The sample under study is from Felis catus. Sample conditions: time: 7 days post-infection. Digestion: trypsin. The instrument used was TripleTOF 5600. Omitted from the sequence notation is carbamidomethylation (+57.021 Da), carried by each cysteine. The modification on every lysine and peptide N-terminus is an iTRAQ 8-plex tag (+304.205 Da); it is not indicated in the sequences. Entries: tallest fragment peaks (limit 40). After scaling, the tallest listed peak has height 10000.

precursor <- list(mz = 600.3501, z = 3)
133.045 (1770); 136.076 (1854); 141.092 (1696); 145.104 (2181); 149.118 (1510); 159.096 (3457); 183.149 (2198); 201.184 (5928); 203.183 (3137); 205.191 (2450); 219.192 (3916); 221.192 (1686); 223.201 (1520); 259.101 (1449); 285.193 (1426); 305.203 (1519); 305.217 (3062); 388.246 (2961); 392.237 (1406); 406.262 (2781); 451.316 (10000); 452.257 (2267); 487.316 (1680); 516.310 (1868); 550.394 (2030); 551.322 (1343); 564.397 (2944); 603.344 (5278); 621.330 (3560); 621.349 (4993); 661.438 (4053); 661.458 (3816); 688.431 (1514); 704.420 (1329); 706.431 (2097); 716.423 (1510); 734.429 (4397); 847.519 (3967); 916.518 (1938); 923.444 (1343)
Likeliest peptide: TQSILCMPIK
Certainty: near certain
Modifications: only the fixed ones | Chemical formula: C65[13C]14H139N19[15N]2O21S2 | Calculated mass: 1798.0306 Da | Precursor error: -1.2 ppm | Bonds covered: 7 of 9 | Precursor neutral mass: 1798.028 Da | Stretches of unproven order: Q2-S3, C6-M7
Peak identities:
y1	451.32
b3-H2O	603.34
b3	621.35
b4	734.43
b5	847.52
y3	661.46
y4-NH3^2	388.25
y2	564.40
b1	406.26
b2-H2O	516.31
b4-H2O	716.42